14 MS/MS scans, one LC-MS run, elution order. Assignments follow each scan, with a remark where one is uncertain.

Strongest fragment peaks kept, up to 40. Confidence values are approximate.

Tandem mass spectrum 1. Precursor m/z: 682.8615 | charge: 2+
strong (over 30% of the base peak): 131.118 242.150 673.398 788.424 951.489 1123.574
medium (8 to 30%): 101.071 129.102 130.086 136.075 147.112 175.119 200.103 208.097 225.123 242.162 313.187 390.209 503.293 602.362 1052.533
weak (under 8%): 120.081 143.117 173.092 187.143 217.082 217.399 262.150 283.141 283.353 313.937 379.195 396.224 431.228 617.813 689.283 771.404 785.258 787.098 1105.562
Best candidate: LQATYN[+0.9840]AVIQSR
ID confidence: firm, 99%
Calculated mass: 1363.7096 Da; Backbone bonds with an ion: 10 of 11; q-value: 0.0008; Neutral mass: 1363.708 Da; Residues whose order the peaks leave open: L1-Q2
Matched peaks: Imm-Q 101.07, Imm-Y 136.08, internal AT 173.09, y1 175.12, internal QA 200.10, b2-NH3 225.12, b2 242.15, y2 262.15, b3 313.19, y3 390.21, b4-H2O 396.22, y4 503.29, y5 602.36, y6 673.40, y7-NH3 771.40, y7 788.42, y8 951.49, y9 1052.53, y10-H2O 1105.56, y10 1123.57

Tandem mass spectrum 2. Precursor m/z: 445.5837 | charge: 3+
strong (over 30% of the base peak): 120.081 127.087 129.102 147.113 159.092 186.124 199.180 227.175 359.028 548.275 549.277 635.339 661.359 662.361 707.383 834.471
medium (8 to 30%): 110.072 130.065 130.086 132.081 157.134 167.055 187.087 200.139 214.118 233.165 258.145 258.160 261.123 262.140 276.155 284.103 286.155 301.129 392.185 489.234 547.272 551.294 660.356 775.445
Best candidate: VWNVAKPYIDK selected as M+2
ID confidence: firm, 99%
Calculated mass: 1331.7238 Da; Backbone bonds with an ion: 5 of 10; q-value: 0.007; Neutral mass: 1333.729 Da (M+2 peak); Residues whose order the peaks leave open: V1-W2, N3-V4, A5-K6, P7-I9
Matched peaks: y1-H2O 129.10, y1-NH3 130.09, y1 147.11, Imm-W 159.09, a2 258.16, y2 262.14, b2 286.16, internal PYID 489.23, y5 635.34, y7 834.47

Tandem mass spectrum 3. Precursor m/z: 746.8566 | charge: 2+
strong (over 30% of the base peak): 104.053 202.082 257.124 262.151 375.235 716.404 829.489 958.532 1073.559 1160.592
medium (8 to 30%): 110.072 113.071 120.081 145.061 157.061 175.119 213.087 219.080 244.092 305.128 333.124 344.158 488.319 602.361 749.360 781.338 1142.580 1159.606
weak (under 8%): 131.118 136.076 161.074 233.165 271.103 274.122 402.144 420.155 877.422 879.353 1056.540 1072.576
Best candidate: SGGMSN[+0.9840]ELNNIISR
ID confidence: firm, 99%
Calculated mass: 1491.6988 Da; Backbone bonds with an ion: 12 of 13; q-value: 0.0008; Neutral mass: 1491.699 Da; Residues whose order the peaks leave open: S1-G2
Matched peaks: Imm-M 104.05, b2 145.06, y1 175.12, b3 202.08, internal MS 219.08, y2 262.15, a4 305.13, b4 333.12, y3 375.24, b5-H2O 402.14, b5 420.16, y4 488.32, y5 602.36, y6 716.40, y7 829.49, y8 958.53, y9-NH3 1056.54, y9 1073.56, y10-H2O 1142.58, y10 1160.59

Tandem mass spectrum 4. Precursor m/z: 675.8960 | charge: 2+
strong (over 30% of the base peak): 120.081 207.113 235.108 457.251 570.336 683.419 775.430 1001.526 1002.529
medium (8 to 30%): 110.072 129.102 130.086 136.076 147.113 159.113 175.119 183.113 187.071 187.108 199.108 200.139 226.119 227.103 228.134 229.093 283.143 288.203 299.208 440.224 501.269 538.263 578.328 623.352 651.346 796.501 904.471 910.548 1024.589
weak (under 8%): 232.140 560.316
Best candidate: LGGVNNILLPQGR
ID confidence: firm, 99%
Calculated mass: 1349.7779 Da; Backbone bonds with an ion: 9 of 12; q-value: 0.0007; Neutral mass: 1349.777 Da; Residues whose order the peaks leave open: L1-G3, P10-Q11
Matched peaks: y1 175.12, a3 200.14, internal PQ 226.12, b3 228.13, internal NN 229.09, y2 232.14, y4-NH3 440.22, y4 457.25, b6-NH3 538.26, y5 570.34, b7-NH3 651.35, y6 683.42, y7 796.50, y8 910.55, y9 1024.59

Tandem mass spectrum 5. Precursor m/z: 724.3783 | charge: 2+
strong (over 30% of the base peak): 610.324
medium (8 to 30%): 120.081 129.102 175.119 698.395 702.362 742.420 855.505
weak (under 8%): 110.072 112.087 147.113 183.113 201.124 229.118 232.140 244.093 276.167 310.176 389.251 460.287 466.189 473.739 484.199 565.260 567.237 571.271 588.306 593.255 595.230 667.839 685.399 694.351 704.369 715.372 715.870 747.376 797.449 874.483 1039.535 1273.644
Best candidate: IDVNEIGPQALTR + a sodium ion in place of a proton (+21.982 Da) (site open)
ID confidence: good, 90%
Neutral mass: 1446.742 Da
Matched peaks: Imm-R-NH3 112.09, y1 175.12, a2 201.12, b2 229.12, y2 276.17, b3-H2O 310.18, y3 389.25, y4 460.29, a5 565.26, b5 593.26, y11++ 610.32, y12++ 667.84, y6 685.40, precursor-H2O++ 715.37, precursor-NH3++ 715.87, y7 742.42, y8 855.51, b12 1273.64

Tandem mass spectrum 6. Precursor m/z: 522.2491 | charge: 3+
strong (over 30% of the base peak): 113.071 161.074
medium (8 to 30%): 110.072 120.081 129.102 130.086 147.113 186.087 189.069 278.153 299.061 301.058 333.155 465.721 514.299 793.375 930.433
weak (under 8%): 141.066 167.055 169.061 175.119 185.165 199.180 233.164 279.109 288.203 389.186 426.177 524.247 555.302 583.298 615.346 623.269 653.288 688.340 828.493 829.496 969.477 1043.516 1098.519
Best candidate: GMGQFIHGITDEMK selected as M+1
ID confidence: firm, 99%
Calculated mass: 1562.7221 Da; Backbone bonds with an ion: 7 of 13; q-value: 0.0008; Neutral mass: 1563.725 Da (M+1 peak); Residues whose order the peaks leave open: G1-M2, G3-F5, G8-I9, T10-E12
Matched peaks: Imm-H 110.07, Imm-F 120.08, y1-H2O 129.10, y1-NH3 130.09, y1 147.11, a2 161.07, internal GQ 186.09, b2 189.07, y2 278.15, internal GQF 333.16, y3-H2O 389.19, y8++ 465.72, y5 623.27, y12++ 688.34, y7 793.38, y8 930.43, y9 1043.52

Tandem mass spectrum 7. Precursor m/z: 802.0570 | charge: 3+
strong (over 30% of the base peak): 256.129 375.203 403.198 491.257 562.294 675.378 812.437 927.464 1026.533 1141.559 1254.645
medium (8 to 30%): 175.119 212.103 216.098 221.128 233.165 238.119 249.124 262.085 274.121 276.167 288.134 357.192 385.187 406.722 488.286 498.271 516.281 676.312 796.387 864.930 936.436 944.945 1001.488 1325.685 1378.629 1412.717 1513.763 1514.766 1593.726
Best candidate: PGTFLC[+57.0215]TNTSALDVDHLASQTR
ID confidence: firm, 99%
Calculated mass: 2403.1489 Da; Backbone bonds with an ion: 17 of 21; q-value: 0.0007; Neutral mass: 2403.149 Da; Residues whose order the peaks leave open: P1-T3, T7-N8, S19-Q20
Matched peaks: y1 175.12, internal TN 216.10, internal TF-CO 221.13, b3-H2O 238.12, internal TF 249.12, b3 256.13, internal C[+57.0215]T 262.09, internal LC[+57.0215] 274.12, y2 276.17, a4 375.20, b4-H2O 385.19, b4 403.20, y7++ 406.72, a5 488.29, y4 491.26, b5-H2O 498.27, b5 516.28, y5 562.29, y6 675.38, b6 676.31, precursor-NH3+++ 796.39, y7 812.44, y16++ 864.93, y8 927.46, y17-NH3++ 936.44, y17++ 944.95, y18++ 1001.49, y9 1026.53, y10 1141.56, y11 1254.65, y12 1325.69, b13 1378.63, y13 1412.72, y14 1513.76, y14 M+1 1514.77

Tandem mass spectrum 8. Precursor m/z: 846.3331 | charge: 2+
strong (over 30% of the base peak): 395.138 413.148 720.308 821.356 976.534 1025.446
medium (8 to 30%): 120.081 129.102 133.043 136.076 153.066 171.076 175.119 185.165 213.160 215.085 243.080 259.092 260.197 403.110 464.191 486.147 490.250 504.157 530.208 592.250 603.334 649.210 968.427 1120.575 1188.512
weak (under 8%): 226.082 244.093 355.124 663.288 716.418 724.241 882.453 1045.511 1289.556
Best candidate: C[+39.9949]VC[+57.0215]TYGFTGAQC[+57.0215]ER
ID confidence: fair, 75%
Neutral mass: 1690.652 Da
Matched peaks: Imm-F 120.08, Imm-C(cam) 133.04, Imm-Y 136.08, y1 175.12, a2 215.09, b2 243.08, b3 403.11, y3 464.19, b4-H2O 486.15, b4 504.16, y4 592.25, b5-H2O 649.21, y5 663.29, y6 720.31, b6 724.24, y7 821.36, y8 968.43, y9 1025.45, y10 1188.51, y11 1289.56

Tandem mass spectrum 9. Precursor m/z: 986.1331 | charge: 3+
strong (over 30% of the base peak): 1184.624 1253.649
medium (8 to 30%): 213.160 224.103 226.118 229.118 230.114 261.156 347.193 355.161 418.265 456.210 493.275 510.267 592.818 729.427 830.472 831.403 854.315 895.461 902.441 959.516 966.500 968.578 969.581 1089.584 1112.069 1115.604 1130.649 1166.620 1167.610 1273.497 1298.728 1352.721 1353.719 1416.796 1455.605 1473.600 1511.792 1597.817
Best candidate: VEMGTSSHN[+0.9840]DVDLSWIPQETLNQINK
ID confidence: fair, 75%
Neutral mass: 2955.377 Da
Matched peaks: internal PQ 226.12, b2 229.12, y2 261.16, internal PQE 355.16, internal PQET 456.21, y10++ 592.82, y6 729.43, y7 830.47, y8 959.52, y10-H2O 1166.62, y10-NH3 1167.61, y10 1184.62, b12 1273.50, b14-H2O 1455.61, b14 1473.60

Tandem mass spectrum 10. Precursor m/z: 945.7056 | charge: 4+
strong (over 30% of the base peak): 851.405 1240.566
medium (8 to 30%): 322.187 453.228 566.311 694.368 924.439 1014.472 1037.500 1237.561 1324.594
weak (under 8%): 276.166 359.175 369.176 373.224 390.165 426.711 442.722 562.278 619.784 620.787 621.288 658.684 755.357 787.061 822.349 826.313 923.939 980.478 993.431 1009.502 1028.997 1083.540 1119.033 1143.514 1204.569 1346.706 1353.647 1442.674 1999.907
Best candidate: AHLMIQPLGFHTPEC[+57.0215]NLGGYTSLPEYPFAMETR selected as M+2
ID confidence: good, 90%
Calculated mass: 3776.7789 Da; Backbone bonds with an ion: 15 of 32; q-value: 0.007; Neutral mass: 3778.793 Da (M+2 peak); Residues whose order the peaks leave open: A1-L3, P7-T12, P13-N16, T21-S22, P27-E31, T32-R33
Matched peaks: y2 276.17, b3 322.19, internal PEY 390.17, b4 453.23, b5 566.31, y10++ 620.79, y10++ M+1 621.29, b6 694.37, y7 851.41, b16++ 923.94, b16++ M+1 924.44, b17++ 980.48, y8 1014.47, b19-NH3++ 1029.00, b19++ 1037.50, b20++ 1119.03, y9 1143.51, b22-NH3++ 1204.57, y10 1240.57, b12 1346.71, y11 1353.65

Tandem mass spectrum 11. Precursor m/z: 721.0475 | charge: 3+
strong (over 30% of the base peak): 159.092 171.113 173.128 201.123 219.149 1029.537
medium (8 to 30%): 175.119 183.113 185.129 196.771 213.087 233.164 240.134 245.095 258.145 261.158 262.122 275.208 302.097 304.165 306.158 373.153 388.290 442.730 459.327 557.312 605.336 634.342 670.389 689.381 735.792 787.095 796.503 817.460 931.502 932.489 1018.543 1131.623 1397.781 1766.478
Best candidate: FVGLGTLPM[+15.9949]QAPDLAVVEMR selected as M+1
ID confidence: good, 90%
Calculated mass: 2159.1119 Da; Backbone bonds with an ion: 6 of 19; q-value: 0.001; Neutral mass: 2160.121 Da (M+1 peak); Residues whose order the peaks leave open: F1-G3, L4-M9, Q10-A11, P12-D13, L14-E18
Matched peaks: y1 175.12, a2 219.15, b3 304.17, y2 306.16, internal PM[+15.9949]Q 373.15, b6-H2O 557.31, b7-H2O 670.39, y7 817.46, b9 932.49, y9 1029.54

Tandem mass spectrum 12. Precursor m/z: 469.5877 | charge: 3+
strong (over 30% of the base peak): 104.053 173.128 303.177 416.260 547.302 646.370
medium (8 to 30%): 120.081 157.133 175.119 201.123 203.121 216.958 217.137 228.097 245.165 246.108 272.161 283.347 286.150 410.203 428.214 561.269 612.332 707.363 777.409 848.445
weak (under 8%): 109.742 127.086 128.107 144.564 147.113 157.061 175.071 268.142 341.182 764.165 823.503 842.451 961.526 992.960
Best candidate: SISSALAMVMLGAR
ID confidence: firm, 99%
Calculated mass: 1405.7421 Da; Backbone bonds with an ion: 9 of 13; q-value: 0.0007; Neutral mass: 1405.741 Da; Residues whose order the peaks leave open: S1-I2, S3-A5, G12-A13
Matched peaks: Imm-M 104.05, internal SS-H2O 157.06, a2 173.13, internal SS 175.07, y1 175.12, b2 201.12, internal SSA-H2O 228.10, internal SSA 246.11, internal SAL 272.16, y3-NH3 286.15, y3 303.18, y4 416.26, b5-H2O 428.21, y5 547.30, b7-H2O 612.33, y6 646.37, y7 777.41, b9-H2O 842.45, y8 848.45, y9 961.53

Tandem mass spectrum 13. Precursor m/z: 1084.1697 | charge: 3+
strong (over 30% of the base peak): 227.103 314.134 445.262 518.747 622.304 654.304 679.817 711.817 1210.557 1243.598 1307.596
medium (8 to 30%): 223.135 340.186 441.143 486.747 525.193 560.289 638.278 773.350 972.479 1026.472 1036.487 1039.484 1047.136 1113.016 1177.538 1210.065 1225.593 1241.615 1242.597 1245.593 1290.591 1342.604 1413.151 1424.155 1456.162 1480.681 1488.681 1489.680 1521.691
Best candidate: LPESNNLEEFWENLLN[+0.9840]GVDM[+15.9949]VTEDNRR
ID confidence: good, 90%
Calculated mass: 3249.4884 Da; Backbone bonds with an ion: 9 of 26; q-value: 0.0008; Neutral mass: 3249.487 Da; Residues whose order the peaks leave open: L1-E3, S4-E8, W11-L15, G17-D19, M20-E23, N25-R27
Matched peaks: y3++ 223.14, internal PE 227.10, internal PES 314.13, b3 340.19, y3 445.26, y8-CH4SO++ 486.75, y8++ 518.75, y4 560.29, y11-CH4SO++ 622.30, b6-NH3 638.28, y11++ 654.30, y12-CH4SO++ 679.82, y12++ 711.82, y6-NH3 773.35, y8-CH4SO 972.48, b9 1026.47, y8 1036.49, y17++ 1039.48, y18++ 1113.02, y19++ 1177.54, y11-CH4SO 1243.60, y11 1307.60, b11-NH3 1342.60, y24-CH4SO++ 1424.16, y24++ 1456.16

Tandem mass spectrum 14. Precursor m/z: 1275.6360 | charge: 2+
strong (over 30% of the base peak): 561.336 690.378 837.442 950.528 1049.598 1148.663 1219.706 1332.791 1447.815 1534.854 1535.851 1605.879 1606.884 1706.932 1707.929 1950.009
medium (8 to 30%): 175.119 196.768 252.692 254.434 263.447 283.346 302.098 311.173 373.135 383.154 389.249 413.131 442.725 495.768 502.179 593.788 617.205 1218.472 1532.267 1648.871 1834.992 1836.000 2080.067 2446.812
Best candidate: VN[+0.9840]ADAEDQTASDLAVVLFETATLR
ID confidence: good, 85%
Calculated mass: 2549.2497 Da; Backbone bonds with an ion: 16 of 23; Neutral mass: 2549.257 Da; Residues whose order the peaks leave open: V1-E6, T20-A21, T22-L23
Matched peaks: y1 175.12, internal N[+0.9840]AD 302.10, internal EDQ 373.14, b4-H2O 383.15, y3 389.25, y5 561.34, y6 690.38, y7 837.44, y8 950.53, y9 1049.60, y10 1148.66, b12 1218.47, y11 1219.71, y12 1332.79, y13 1447.82, y14 1534.85, y14 M+1 1535.85, y15 1605.88, y15 M+1 1606.88, y16 1706.93, y16 M+1 1707.93, y17 1834.99, y17 M+1 1836.00, y18 1950.01

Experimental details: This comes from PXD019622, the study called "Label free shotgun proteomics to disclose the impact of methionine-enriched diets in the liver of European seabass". Biological source: Dicentrarchus labrax. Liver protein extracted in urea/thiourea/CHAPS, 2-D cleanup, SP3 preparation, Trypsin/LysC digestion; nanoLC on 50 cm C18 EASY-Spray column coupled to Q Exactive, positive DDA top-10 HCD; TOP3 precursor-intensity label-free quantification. Sample details: material: liver; time: 85 days of feeding. Proteins were subjected to digestion with trypsin. The mass spectrometer used for acquisition was Q Exactive.